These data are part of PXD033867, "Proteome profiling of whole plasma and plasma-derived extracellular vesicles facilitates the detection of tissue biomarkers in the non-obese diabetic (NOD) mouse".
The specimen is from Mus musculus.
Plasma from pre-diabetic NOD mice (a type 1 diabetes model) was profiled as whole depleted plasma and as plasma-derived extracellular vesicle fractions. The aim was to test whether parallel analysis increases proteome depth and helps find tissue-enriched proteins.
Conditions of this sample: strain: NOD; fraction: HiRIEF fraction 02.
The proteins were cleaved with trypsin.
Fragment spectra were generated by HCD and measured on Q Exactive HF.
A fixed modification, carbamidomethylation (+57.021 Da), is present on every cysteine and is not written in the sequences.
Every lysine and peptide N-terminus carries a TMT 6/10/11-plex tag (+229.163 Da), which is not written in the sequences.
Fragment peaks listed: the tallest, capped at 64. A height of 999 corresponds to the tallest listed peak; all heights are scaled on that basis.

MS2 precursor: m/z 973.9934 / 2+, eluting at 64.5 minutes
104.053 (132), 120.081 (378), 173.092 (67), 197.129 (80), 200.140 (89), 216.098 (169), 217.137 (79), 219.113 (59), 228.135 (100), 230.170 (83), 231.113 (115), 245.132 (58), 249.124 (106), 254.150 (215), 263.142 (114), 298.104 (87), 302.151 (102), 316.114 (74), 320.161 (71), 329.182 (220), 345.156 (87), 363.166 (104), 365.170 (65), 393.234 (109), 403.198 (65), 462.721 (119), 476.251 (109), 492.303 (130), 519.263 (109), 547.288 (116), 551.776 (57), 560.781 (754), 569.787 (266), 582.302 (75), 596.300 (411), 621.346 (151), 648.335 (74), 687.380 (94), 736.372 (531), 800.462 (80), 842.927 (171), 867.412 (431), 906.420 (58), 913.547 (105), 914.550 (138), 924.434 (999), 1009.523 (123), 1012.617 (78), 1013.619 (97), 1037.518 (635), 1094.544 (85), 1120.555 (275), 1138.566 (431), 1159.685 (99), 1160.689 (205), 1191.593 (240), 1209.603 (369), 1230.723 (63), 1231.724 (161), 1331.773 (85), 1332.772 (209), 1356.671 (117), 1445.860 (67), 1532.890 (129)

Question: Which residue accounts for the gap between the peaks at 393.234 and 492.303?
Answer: Peak-to-peak difference 99.069; matches valine (V), residue mass 99.068.

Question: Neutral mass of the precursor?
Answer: In daltons, 1945.972, from (m/z − 1.00728) × 2.

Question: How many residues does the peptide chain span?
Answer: The peptide is 15 residues long.

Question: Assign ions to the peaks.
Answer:
- y2, 263.142
- b1, 393.234
- b2, 492.303
- b3, 621.346
- b4, 736.372
- b5, 867.412
- b6, 924.434
- b7, 1037.518
- b8, 1138.566
- b9, 1209.603
- b10, 1356.671
- y2-H2O, 245.132
- b6-H2O, 906.420
- b8-H2O, 1120.555
- b9-H2O, 1191.593
- a7, 1009.523
- internal TA, 173.092
- internal NL-CO, 200.140
- internal TN, 216.098
- internal AF, 219.113
- internal NL, 228.135
- internal FT-H2O, 231.113
- internal FT, 249.124
- internal MGL, 302.151
- internal TAF, 320.161
- internal TNL, 329.182
- internal FTN-H2O, 345.156
- internal FTN, 363.166
- internal MGLT, 403.198
- internal FTNL, 476.251
- M immonium, 104.053
- F immonium, 120.081
- tag ion, 230.170

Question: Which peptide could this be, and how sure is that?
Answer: YVEDMGLTAFTNLMI
Confidence: very strong, 99%

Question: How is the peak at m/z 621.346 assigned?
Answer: The annotation at m/z 621.346 is b3, which stands for the first 3 residues (YVE), charge 1+.

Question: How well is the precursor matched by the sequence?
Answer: From the calculated m/z, 973.9939, an error of -0.5 ppm follows.

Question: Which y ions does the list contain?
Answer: y2.

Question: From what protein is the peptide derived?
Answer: Murinoglobulin-1 (Mug1, P28665), residues 660 to 674.